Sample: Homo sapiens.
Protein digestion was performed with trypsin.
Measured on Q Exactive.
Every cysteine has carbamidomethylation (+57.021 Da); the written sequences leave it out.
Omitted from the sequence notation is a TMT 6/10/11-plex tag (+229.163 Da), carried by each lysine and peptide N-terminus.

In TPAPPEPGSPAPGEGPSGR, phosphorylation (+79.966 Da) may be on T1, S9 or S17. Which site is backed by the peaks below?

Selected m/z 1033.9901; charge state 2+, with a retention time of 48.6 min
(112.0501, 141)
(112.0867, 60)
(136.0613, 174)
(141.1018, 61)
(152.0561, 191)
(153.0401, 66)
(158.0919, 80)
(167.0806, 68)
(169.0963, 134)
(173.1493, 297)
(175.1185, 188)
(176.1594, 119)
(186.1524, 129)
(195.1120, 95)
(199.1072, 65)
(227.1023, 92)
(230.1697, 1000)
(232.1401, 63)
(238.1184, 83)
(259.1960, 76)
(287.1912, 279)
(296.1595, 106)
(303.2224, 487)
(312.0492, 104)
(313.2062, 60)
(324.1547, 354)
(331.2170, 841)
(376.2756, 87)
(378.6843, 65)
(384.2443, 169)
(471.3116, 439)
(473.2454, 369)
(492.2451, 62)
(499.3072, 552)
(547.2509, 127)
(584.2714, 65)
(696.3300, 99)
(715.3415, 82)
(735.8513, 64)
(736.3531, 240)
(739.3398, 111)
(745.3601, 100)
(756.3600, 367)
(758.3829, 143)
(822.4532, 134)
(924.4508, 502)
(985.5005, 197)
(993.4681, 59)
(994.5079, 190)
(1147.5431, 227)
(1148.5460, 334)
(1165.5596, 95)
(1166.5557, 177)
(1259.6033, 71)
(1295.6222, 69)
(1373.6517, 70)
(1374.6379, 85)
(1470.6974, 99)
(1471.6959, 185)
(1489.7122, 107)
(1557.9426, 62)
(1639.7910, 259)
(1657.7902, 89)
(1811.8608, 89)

S9 bears the modification, and the peptide is TPAPPEPGS[Phospho]PAPGEGPSGR. Checked against b1 at 331.2170, b3 at 499.3072 and b6 at 822.4532: S9 fits, no fit for T1. Looking at y5 at 473.2454, y8 at 756.3600 and y10 at 924.4508, the match is with S9, not with S17.

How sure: very strong
Ion assignments:
175.1185 → y1
232.1401 → y2
473.2454 → y5
756.3600 → y8
924.4508 → y10
331.2170 → b1
499.3072 → b3
822.4532 → b6
158.0919 → y1-NH3
584.2714 → y6-H2O
739.3398 → y8-NH3
993.4681 → y11-H3PO4
1147.5431 → y13-H3PO4
1373.6517 → y15-H3PO4
1470.6974 → y16-H3PO4
735.8513 → y16-H3PO4^2
303.2224 → a1
471.3116 → a3
141.1018 → int(PA-CO)
169.0963 → int(PA)
195.1120 → int(PP)
199.1072 → int(PE-CO)
227.1023 → int(PE)
324.1547 → int(PPE)
492.2451 → int(PAPPE)
112.0867 → imm R-NH3
230.1697 → cleaved tag